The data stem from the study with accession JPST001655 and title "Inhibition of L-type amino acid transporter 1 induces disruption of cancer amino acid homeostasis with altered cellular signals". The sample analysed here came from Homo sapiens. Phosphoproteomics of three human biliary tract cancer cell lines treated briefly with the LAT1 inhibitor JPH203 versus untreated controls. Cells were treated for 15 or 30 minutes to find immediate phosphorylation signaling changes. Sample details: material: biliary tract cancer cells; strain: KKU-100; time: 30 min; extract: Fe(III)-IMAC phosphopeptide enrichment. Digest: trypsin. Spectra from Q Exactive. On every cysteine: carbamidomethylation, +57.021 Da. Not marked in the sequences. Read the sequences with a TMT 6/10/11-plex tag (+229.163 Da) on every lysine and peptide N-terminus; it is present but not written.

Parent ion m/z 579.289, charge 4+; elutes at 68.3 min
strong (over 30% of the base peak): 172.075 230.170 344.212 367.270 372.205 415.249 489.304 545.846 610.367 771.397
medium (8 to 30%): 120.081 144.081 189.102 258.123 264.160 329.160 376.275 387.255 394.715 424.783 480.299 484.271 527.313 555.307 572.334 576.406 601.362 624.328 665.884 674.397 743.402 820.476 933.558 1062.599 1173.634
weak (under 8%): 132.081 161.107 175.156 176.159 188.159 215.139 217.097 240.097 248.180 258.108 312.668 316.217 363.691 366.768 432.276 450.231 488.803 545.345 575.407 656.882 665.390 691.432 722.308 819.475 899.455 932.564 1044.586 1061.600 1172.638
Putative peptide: NAS(+79.97)AS(+79.97)FQELEDKK
Posterior probability: 0.99
Molecular formula: C86[13C]12H161N20[15N]3O36P2; Theoretical neutral mass: 2313.1263 Da; Cleavages seen: 9 of 12; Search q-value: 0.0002; Protein match: DnaJ homolog subfamily C member 2 (DNAJC2, Q99543); Position in protein: 45-57; Organism: Homo sapiens; Residues the ladder does not order: S3-F6
Assignments: 376.275 y_1; 367.270 y_2(2+); 424.783 y_3(2+); 489.304 y_4(2+); 545.846 y_5(2+); 610.367 y_6(2+); 674.397 y_7(2+); 344.212 b_1; 415.249 b_2; 480.299 y_4-18(2+); 601.362 y_6-18(2+); 665.390 y_7-18(2+); 665.884 y_7-17(2+); 484.271 b_3-98; 555.307 b_4-98; 722.308 b_5-98; 316.217 a_1; 387.255 a_2; 240.097 QE-18 internal; 258.108 QE internal; 120.081 F immonium; 230.170 tag ion